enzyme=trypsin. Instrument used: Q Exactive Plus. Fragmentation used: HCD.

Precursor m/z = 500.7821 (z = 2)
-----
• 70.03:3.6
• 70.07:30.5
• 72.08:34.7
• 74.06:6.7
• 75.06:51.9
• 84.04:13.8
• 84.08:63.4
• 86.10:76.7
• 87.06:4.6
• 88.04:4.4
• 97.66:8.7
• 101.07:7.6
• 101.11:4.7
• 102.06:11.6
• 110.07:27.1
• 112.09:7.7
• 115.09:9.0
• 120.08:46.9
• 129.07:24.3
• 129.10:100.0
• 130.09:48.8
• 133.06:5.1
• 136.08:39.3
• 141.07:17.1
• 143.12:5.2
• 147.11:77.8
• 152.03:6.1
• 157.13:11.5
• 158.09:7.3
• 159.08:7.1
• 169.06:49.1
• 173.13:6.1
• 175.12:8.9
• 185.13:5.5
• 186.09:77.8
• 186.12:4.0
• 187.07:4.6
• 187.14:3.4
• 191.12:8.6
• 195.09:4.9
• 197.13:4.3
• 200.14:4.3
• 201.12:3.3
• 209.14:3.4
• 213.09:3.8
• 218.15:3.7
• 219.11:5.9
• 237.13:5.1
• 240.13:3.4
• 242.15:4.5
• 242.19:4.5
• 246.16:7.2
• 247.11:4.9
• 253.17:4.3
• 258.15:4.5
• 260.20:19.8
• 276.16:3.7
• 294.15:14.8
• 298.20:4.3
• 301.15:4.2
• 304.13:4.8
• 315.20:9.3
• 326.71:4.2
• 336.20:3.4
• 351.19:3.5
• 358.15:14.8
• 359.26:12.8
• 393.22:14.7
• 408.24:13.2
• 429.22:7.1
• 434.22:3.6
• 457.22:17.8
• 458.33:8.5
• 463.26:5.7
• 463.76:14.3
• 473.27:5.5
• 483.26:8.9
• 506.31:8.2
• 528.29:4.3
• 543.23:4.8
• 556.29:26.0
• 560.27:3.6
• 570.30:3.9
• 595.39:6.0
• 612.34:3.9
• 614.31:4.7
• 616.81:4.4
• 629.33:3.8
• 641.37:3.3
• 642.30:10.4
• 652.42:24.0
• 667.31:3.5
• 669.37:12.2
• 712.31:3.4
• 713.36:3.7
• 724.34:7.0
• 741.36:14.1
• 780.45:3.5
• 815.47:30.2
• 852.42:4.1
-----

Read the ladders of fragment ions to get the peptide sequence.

Precursor m/z = 500.7821, charge = 2+, neutral mass = 999.550 Da.

y ions read from the C-terminal end; the starting point is water plus a proton (19.018):
y1 147.11: +128.09 = K
y2 260.20: +113.09 = L/I
y3 359.26: +99.06 = V
y4 458.33: +99.07 = V
y5 595.39: +137.06 = H
y6 652.42: +57.03 = G
y7 815.47: +163.05 = Y
Last y -> MH+ (whole peptide): 185.09 = tentatively A + N, or G + Q, order unknown

b series, read from the N-terminus, starting from a proton (1.007):
b2 186.09: +185.08 = tentatively A + N, or G + Q, order unknown
b ion 543.23: +357.14 = a gap that this step does not resolve
b ion 642.30: +99.07 = V
b ion 741.36: +99.06 = V
From the final b ion to the full peptide (MH+, water subtracted): 241.19 = tentatively K + L/I, order unknown

Partial sequence: [185.08]YGHVVLK. L stands for leucine or isoleucine, which have the same mass.

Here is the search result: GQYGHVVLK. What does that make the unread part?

Gap 185.08 -> GQ (185.080)
Whole peptide: calculated 999.550 Da, measured 999.550.

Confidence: 99%
Explained peaks:
147.11  y1
260.20  y2
359.26  y3
458.33  y4
595.39  y5
298.20  y5^2
652.42  y6
326.71  y6^2
815.47  y7
408.24  y7^2
186.09  b2
543.23  b5
642.30  b6
741.36  b7
129.10  y1-H2O
130.09  y1-NH3
242.19  y2-H2O
463.76  y8-NH3^2
169.06  b2-NH3
724.34  b7-NH3
158.09  a2
614.31  a6
195.09  GH internal
209.14  HV-CO internal
237.13  HV internal
294.15  GHV internal
336.20  HVV internal
358.15  YGH internal
393.22  GHVV internal
457.22  YGHV internal
72.08  imm(V)
84.04  imm(Q-NH3)
84.08  imm(K-NH3)
86.10  imm(L/I)
101.07  imm(Q)
101.11  imm(K)
110.07  imm(H)
136.08  imm(Y)